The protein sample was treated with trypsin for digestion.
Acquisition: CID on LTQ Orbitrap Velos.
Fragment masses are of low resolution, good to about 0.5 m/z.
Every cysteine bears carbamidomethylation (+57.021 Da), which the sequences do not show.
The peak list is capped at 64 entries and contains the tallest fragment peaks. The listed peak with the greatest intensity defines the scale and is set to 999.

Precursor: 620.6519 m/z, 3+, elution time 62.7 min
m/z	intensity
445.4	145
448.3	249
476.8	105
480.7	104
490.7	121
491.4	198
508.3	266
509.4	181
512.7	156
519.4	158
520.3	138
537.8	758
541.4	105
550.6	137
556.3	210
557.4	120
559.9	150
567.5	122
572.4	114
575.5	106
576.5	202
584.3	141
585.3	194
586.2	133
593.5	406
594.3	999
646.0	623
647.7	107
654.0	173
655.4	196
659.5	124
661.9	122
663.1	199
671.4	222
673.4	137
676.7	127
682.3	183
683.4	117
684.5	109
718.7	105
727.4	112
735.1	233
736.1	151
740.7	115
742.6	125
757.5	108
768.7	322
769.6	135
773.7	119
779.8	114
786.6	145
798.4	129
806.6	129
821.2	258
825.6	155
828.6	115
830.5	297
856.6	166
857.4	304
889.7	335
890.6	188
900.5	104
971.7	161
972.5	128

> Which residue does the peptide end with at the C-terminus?
The residue is lysine (K).

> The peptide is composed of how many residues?
The peptide has 17 residues.

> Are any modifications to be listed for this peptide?
Yes; oxidation on M11.

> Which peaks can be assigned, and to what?
m/z 508.3: y4
m/z 537.8: y10 2+
m/z 559.9: b11 2+
m/z 594.3: y11 2+
m/z 671.4: y5
m/z 673.4: b6
m/z 727.4: b14 2+
m/z 742.6: y6
m/z 773.7: y14 2+
m/z 786.6: b7
m/z 830.5: y15 2+
m/z 857.4: b16 2+
m/z 889.7: y7
m/z 890.6: y7 13C
m/z 900.5: b9
m/z 971.7: b10

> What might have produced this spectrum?
TVNQMVIGGAM[Oxidation]AYTFLK (prob. 0.99)

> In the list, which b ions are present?
b6, b7, b9, b10, b11, b14 and b16.